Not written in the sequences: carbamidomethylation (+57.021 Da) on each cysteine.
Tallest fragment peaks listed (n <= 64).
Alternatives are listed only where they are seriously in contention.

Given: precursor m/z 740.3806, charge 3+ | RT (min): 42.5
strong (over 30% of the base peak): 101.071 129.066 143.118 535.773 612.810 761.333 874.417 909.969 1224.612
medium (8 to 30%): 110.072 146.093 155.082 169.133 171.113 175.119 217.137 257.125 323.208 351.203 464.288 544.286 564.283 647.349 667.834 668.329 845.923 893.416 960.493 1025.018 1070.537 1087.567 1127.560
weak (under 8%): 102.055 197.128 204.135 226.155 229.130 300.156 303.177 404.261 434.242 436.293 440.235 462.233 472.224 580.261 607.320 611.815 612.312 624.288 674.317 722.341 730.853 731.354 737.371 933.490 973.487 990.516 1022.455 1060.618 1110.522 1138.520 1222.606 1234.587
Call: GLETPLRPPVHEMDNETRK 90%
PTMs: none; Mass error: +1.6 ppm; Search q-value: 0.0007
Fragment assignments:
102.055  E immonium
110.072  H immonium
143.118  a2
171.113  b2
300.156  b3
404.261  y3
580.261  y9 2+
647.349  y5
893.416  y7
909.969  y15 2+
960.493  y16 2+
1022.455  y8
1025.018  y17 2+
1060.618  b10

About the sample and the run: Enzymatic digestion was performed using trypsin. Mass spectrometer: Q Exactive HF. Fragmentation method: HCD.